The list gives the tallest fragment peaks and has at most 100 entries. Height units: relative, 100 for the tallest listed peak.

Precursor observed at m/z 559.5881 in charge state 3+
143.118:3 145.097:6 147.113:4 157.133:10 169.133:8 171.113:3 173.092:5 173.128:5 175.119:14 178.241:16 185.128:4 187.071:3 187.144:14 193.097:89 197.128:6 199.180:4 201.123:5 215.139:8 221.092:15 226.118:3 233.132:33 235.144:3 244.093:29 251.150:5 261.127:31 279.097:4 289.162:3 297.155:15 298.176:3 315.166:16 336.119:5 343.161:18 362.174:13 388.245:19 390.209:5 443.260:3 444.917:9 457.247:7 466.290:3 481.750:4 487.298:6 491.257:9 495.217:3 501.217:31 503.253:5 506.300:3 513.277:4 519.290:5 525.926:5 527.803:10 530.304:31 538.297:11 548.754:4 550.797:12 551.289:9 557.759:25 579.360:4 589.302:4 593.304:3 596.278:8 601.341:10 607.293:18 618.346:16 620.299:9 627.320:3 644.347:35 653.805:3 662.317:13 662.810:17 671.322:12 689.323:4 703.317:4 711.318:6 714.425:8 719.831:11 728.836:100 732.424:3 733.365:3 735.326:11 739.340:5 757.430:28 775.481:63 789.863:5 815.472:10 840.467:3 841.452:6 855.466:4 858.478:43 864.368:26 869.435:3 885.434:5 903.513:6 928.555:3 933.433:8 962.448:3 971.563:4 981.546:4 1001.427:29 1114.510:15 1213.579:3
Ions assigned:
y1 +R 175.119
y2 +N 289.162
y3 +T 390.209
y4 +T 491.257
y5 +E 620.299
y6 +D 735.326
y7 +E 864.368
y8 +H 1001.427
y8²⁺ 501.217
y9 +L 1114.510
y9²⁺ 557.759
y10 +V 1213.579
y10²⁺ 607.293
y11²⁺ +Q 671.322
y12²⁺ +D 728.836
b2 +GY 221.092
b3 +D 336.119
y9-H2O²⁺ 548.754
y11-H2O²⁺ 662.317
y11-NH3²⁺ 662.810
y12-H2O²⁺ 719.831
a2 193.097
int. DQV 343.161
int. LHED 495.217
Plausible peptides: {"GYDQVLHEDETTNR": "99%"}
Modifications: none
Elemental formula: C69H105N21O28
Monoisotopic mass: 1675.7438 Da
Matched intensity: 40%
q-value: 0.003
From protein: Guanine nucleotide-binding protein G(o) subunit alpha (GNAO1, P09471)
Protein positions: 230-243
Species: Homo sapiens
Termini: one end was not made by the enzyme

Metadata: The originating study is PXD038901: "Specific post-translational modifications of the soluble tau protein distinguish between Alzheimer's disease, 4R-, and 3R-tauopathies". Source organism: Homo sapiens. The study asks whether post-translational modifications of soluble and aggregated tau distinguish Alzheimer's disease, 4R-tauopathies and 3R-tauopathies. Post mortem cortex from Alzheimer's disease, corticobasal degeneration, Pick's disease, frontotemporal lobar degeneration and non-demented control donors was split into sarkosyl-soluble and sarkosyl-insoluble fractions. These were analysed by untargeted and targeted LC-MS/MS. Conditions of this sample: material: post mortem brain cortex. Digestion of the proteins employed trypsin. Instrument: Orbitrap Fusion Lumos, HCD.